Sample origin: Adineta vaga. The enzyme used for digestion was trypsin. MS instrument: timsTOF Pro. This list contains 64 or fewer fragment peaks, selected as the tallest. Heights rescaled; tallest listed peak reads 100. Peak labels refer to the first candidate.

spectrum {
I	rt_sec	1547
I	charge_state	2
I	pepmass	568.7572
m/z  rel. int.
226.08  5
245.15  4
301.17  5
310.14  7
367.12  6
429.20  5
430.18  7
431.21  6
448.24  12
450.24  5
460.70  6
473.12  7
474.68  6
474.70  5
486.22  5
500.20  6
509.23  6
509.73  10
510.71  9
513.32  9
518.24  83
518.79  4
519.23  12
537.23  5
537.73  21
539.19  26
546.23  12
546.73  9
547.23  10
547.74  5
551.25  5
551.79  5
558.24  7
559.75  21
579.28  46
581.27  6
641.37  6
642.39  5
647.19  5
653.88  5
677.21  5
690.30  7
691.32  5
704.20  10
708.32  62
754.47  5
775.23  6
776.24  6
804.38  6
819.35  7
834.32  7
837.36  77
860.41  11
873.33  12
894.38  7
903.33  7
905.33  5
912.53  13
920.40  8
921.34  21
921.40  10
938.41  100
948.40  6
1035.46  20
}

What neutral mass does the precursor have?
1135.500 Da = 2 × (m/z − 1.00728).

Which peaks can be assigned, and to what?
429.20 [b4], 431.21 [y3-NH3], 448.24 [y3], 460.70 [y7-H2O++], 509.23 [y8-H2O++], 518.24 [y8++], 558.24 [b5], 559.75 [precursor-H2O++], 579.28 [y4], 690.30 [y5-H2O], 708.32 [y5], 819.35 [y6-H2O], 837.36 [y6], 920.40 [y7-H2O], 921.40 [y7-NH3], 938.41 [y7], 1035.46 [y8]

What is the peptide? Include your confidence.
1. TPTEEMC(+57.02)IR (prob. 99%)

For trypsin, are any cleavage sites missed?
Count: 0.

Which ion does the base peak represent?
The m/z 938.41 peak is y7, meaning the last 7 residues (TEEMCIR), charge 1+.

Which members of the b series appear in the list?
b4 and b5.